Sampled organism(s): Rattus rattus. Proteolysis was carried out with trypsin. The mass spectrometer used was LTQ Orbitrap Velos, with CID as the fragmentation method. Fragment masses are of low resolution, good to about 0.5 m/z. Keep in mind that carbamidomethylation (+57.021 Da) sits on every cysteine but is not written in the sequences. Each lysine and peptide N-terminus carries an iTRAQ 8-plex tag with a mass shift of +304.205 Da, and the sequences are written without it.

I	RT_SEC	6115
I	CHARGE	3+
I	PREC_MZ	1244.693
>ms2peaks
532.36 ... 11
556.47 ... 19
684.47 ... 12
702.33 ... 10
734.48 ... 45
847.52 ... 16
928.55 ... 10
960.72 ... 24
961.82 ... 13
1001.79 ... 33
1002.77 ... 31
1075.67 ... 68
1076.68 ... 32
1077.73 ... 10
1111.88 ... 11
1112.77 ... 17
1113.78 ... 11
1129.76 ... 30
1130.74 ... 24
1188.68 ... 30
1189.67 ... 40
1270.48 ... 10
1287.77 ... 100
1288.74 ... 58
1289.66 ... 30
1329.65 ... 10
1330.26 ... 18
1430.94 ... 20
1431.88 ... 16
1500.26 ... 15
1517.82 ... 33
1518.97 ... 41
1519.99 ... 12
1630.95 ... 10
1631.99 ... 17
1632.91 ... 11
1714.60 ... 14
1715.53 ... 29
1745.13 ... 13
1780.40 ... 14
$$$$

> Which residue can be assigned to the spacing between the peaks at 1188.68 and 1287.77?
The gap is 99.09, which matches valine (V), residue mass 99.07.

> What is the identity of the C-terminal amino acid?
Arginine, R.

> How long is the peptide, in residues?
A total of 28 residues.

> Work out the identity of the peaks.
1001.79 = y6; 1129.76 = y7 +Q; 1430.94 = y10 +SVD; 1517.82 = y11 +S; 1630.95 = y12 +L; 1329.65 = y21²⁺; 1500.26 = y24²⁺ +LID; 532.36 = b2 +NL; 734.48 = b4 +SD; 847.52 = b5 +L; 960.72 = b6 +I; 1075.67 = b7 +D; 1188.68 = b8 +L; 1287.77 = b9 +V; 1745.13 = b13; 1111.88 = y7-H2O; 1112.77 = y7-NH3; 928.55 = b14-H2O²⁺; 961.82 = b6 iso1; 1076.68 = b7 iso1; 1113.78 = y7-NH3 iso1; 1130.74 = y7 iso1; 1288.74 = b9 iso1; 1431.88 = y10 iso1

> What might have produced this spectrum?
1. NLSDLIDLVPSLCEDLLSSVDQPLKIAR (confidence 0.99)

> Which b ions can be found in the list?
b2, b4, b5, b6, b7, b8, b9 and b13.